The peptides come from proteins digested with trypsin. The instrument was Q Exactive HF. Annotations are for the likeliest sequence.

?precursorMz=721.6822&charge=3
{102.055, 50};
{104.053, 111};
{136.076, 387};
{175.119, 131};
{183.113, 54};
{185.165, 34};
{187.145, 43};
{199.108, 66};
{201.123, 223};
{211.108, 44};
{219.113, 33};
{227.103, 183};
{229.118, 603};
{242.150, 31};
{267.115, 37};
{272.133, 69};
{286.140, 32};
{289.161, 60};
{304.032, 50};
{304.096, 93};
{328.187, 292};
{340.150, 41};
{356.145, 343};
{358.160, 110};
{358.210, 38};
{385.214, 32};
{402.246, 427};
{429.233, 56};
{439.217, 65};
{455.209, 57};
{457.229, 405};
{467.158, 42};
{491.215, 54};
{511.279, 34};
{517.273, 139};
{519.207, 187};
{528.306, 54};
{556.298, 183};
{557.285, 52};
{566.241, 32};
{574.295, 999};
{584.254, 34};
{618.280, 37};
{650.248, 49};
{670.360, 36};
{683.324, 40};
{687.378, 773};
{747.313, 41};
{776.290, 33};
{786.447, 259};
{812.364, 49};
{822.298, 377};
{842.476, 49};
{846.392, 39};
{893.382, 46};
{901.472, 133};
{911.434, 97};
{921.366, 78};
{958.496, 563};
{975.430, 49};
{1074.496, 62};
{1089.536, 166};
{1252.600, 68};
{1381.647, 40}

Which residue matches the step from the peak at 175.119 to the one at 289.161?
Difference 114.042, in line with asparagine (N) (residue mass 114.043).

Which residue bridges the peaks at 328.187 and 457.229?
gap=129.042; residue=glutamate (E); residue mass=129.043

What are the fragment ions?
ion	m/z
y5	574.295
y6	687.378
b2	229.118
y9	958.496
y3	402.246
b4	457.229
immonium Y	136.076
internal PEE	356.145
b3	328.187
y7	786.447
a2	201.123
internal PEEY	519.207
b5	556.298
internal PE	227.103
y10	1089.536
y4	517.273
y8	901.472
y1	175.119
immonium M	104.053
internal EVE	358.160
b8	911.434
internal MGD	304.096
y2-NH3	272.133
y11	1252.600
internal PE-CO	199.108
b4-H2O	439.217
b9	1074.496
y2	289.161
a4	429.233
a5	528.306
immonium E	102.055
internal PEEYM	650.248
b2-H2O	211.108
internal YMGD	467.158
internal EVE-H2O	340.150
y12	1381.647
internal IGD	286.140

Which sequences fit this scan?
VEVEVPEEYMGDVIGDLNR - 99%